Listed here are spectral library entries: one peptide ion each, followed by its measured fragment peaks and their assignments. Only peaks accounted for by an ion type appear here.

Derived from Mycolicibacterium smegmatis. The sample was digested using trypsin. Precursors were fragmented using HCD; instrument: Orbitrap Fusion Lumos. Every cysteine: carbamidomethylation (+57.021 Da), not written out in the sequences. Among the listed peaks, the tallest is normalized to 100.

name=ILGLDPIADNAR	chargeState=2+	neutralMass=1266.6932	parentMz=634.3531
# m/z,I,annotation
199.180,49,a2+
227.174,26,b2+
284.196,30,b3+
286.139,7,internal GLD
360.197,7,y3+
378.702,14,y7++
399.222,15,internal LGLD
436.216,4,y8++
475.226,3,y4+
512.306,6,b5+
546.261,13,y5+
756.396,100,y7+
871.422,25,y8+
984.503,4,y9+
1041.528,39,y10+
Reliability: 99%

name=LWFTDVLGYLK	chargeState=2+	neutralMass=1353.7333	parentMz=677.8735
# m/z,I,annotation
136.075,33,imm Y
272.174,59,a2+
300.169,81,b2+
480.280,24,y4+
593.362,24,y5+
692.430,18,y6+
807.462,21,y7+
908.505,63,y8+
1055.572,100,y9+
Reliability: 99%

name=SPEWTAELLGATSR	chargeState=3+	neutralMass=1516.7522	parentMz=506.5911
# m/z,I,annotation
171.112,2,internal LG
175.118,5,y1+
227.101,3,internal PE
237.126,4,y5-H2O++
245.124,3,y2-NH3+
262.150,3,y2+
363.197,9,y3+
434.234,13,y4+
473.245,6,y5-H2O+
491.255,100,y5+
604.338,21,y6+
654.284,3,b6-H2O+
672.295,3,b6+
714.301,3,internal PEWTAE
773.344,3,a7+
783.325,8,b7-H2O+
801.338,24,b7+
896.413,7,b8-H2O+
914.421,11,b8+
Reliability: 99%

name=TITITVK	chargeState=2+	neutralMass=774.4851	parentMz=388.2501
# m/z,I,annotation
86.096,37,imm L/I
129.102,15,y1-H2O+
187.143,100,a2+
215.138,14,b2+
246.181,8,y2+
298.175,12,b3-H2O+
316.186,9,b3+
347.229,10,y3+
561.359,23,y5+
Reliability: 85%

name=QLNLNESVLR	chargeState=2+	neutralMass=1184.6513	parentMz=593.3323
# m/z,I,annotation
175.118,15,y1+
214.154,29,a2+
224.138,15,b2-H2O+
339.165,51,b3-NH3+
356.192,6,b3+
474.302,17,y4+
584.326,100,prec-H2O++
603.345,25,y5+
700.362,8,y6-NH3+
717.386,48,y6+
830.468,20,y7+
944.513,57,y8+
Reliability: 99%

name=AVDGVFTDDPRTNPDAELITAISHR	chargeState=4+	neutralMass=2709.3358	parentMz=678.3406
# m/z,I,annotation
171.112,31,b2+
175.118,8,y1+
272.122,33,internal VDG
286.138,10,b3+
342.692,9,y6++
343.159,29,b4+
399.207,14,y3+
413.163,10,internal PDAE
414.233,16,a5+
442.229,8,b5+
479.176,12,internal FTDD
512.290,25,y4+
583.327,41,y5+
597.652,23,y16+++
684.375,100,y6+
757.039,24,y20+++
757.375,39,y20+++ isotope
797.458,48,y7+
847.412,20,y23+++
895.974,64,y16++
910.542,18,y8+
1011.007,7,y18++
1011.506,11,y18++ isotope
1061.526,31,y19++
1135.057,32,y20++
Reliability: 99%